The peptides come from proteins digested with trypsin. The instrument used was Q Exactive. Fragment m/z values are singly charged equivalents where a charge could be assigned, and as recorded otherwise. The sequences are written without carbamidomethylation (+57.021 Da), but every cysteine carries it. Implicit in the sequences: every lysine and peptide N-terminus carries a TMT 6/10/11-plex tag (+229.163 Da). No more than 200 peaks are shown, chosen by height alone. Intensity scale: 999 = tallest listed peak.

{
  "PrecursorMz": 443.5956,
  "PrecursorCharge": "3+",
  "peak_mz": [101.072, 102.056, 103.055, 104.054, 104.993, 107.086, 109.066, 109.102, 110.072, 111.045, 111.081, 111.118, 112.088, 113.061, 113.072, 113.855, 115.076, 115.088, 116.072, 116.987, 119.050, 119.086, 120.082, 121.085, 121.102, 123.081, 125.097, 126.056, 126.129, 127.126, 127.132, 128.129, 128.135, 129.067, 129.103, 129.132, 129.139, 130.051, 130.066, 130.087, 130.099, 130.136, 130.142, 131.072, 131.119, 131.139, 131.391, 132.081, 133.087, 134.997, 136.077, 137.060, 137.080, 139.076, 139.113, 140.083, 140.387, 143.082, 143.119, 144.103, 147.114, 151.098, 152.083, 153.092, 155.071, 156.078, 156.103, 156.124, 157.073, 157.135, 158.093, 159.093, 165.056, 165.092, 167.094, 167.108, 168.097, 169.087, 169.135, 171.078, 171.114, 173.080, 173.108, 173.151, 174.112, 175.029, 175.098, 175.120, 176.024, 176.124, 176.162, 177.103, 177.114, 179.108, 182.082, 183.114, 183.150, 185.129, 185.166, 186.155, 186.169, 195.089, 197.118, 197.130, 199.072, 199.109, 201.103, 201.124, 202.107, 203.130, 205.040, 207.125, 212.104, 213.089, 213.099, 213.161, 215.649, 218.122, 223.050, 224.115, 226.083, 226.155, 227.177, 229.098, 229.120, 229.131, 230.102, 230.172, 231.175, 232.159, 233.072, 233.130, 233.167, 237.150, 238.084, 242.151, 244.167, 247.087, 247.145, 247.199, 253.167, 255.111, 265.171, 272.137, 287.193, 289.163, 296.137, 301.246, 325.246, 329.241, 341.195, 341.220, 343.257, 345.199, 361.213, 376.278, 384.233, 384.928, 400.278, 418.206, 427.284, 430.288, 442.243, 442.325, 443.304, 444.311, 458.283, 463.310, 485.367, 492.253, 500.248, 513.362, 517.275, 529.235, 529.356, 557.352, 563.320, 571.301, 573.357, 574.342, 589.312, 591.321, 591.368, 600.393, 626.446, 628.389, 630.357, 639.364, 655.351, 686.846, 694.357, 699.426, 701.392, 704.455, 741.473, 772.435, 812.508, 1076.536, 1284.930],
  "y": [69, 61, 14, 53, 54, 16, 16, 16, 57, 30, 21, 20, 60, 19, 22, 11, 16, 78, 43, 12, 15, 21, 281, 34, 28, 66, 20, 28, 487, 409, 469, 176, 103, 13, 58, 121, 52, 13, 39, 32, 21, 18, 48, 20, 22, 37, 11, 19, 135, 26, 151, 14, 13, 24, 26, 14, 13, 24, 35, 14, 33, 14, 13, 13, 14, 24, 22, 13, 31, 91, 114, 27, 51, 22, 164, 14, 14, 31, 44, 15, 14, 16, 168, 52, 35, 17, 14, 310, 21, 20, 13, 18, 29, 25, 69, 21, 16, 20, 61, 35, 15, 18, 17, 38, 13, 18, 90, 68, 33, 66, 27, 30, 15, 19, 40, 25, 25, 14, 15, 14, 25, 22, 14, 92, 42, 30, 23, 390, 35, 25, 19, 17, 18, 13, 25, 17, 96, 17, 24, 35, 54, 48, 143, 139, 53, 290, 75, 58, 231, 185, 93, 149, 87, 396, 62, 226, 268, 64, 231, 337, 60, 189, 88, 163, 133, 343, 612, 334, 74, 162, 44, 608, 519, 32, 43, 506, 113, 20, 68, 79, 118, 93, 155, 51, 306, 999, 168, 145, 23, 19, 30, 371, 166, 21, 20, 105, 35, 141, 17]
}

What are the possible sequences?
1. DIVAALVENR: 99%

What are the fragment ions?
628.39 (b4), 458.28 (b2), 517.28 (y4), 557.35 (b3), 126.13 (tag reporter), 127.13 (tag reporter), 127.13 (tag reporter), 345.20 (b1), 230.17 (tag ion), 699.43 (b5), 418.21 (y3), 175.12 (y1), 289.16 (y2), 430.29 (a2), 128.13 (tag reporter), 630.36 (y5), 701.39 (y6), 272.14 (y2-NH3), 129.13 (tag reporter), 158.09 (y1-NH3), 772.44 (y7), 128.14 (tag reporter), 157.14 (int AL-CO), 115.09 (int AA-CO), 201.12 (int VE-CO), 102.06 (immonium E), 185.17 (int IV-CO), 112.09 (immonium R-NH3), 129.14 (tag reporter), 600.39 (a4), 130.14 (tag reporter), 500.25 (y4-NH3), 529.36 (a3), 229.12 (int VE), 131.14 (tag reporter), 143.12 (int VA-CO), 231.18 (tag ion iso1), 812.51 (b6), 213.16 (int IV), 143.08 (int AA), 176.12 (y1 iso1), 185.13 (int AL), 130.14 (tag reporter), 242.15 (int VAA), 186.17 (int IV-CO iso1), 171.11 (int VA)